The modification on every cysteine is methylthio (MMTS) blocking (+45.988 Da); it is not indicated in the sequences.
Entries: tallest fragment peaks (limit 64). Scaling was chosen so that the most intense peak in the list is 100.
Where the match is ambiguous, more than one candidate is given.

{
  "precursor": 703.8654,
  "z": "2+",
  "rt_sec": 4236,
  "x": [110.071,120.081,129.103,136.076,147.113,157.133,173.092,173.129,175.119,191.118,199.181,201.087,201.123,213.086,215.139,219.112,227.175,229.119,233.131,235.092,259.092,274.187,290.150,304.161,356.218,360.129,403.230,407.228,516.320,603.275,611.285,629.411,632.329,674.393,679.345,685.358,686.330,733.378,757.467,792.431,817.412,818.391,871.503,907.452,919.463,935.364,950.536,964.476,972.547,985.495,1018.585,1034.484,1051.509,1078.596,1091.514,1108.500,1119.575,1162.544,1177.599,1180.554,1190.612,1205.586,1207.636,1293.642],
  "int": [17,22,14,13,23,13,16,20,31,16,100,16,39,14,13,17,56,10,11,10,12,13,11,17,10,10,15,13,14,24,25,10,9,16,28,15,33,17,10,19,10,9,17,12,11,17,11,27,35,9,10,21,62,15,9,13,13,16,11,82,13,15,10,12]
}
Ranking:
1) LLESGDLSMNSIK: 99%
Mods: none; Mass error: +2.8 ppm; Matched intensity: 39%; Bonds covered: 8 of 12; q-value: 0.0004; Measured neutral mass: 1405.716 Da; Order not fixed by the main ion series: S8-I12
Assigned peaks:
y1+	147.11
y6+	679.35
y7+	792.43
y8+	907.45
y9+	964.48
y10+	1051.51
y11+	1180.55
y12+	1293.64
b2+	227.18
b3+	356.22
y1-H2O+	129.10
y10-NH3+	1034.48
y11-H2O+	1162.54
a2+	199.18

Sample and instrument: This sample is of Rattus norvegicus origin. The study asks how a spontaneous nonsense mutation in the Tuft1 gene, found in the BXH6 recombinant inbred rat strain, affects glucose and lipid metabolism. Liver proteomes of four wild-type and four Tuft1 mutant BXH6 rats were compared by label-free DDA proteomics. Sample details: strain: BXH6 recombinant inbred; material: liver; genotype: wild type. Protein cleavage by trypsin. Fragmentation: HCD; instrument: Orbitrap Exploris 480.